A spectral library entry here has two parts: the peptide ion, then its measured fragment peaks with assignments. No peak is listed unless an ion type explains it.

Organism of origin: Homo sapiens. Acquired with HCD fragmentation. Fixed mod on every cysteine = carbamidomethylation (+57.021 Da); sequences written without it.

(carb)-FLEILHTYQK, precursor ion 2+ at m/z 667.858
120.080 / 65 = Imm-F, 129.102 / 37 = y1-H2O, 130.086 / 15 = y1-NH3, 136.075 / 12 = Imm-Y, 147.113 / 25 = y1, 163.086 / 86 = a1, 191.081 / 100 = b1, 215.138 / 20 = internal LE-CO,
239.113 / 16 = internal HT, 243.133 / 34 = internal LE, 251.149 / 14 = internal LH, 257.160 / 11 = y2-H2O, 258.144 / 20 = y2-NH3, 275.170 / 11 = y2, 304.165 / 55 = b2, 352.196 / 10 = internal LHT,
356.217 / 10 = internal LEI, 433.207 / 35 = b3, 438.234 / 26 = y3, 465.281 / 10 = internal ILHT, 539.281 / 29 = y4, 546.292 / 9 = b4, 658.327 / 14 = y5-H2O, 676.339 / 51 = y5,
789.424 / 37 = y6, 902.505 / 26 = y7, 1013.539 / 11 = y8-H2O, 1031.548 / 25 = y8, 1144.632 / 13 = y9
Certainty: 0.99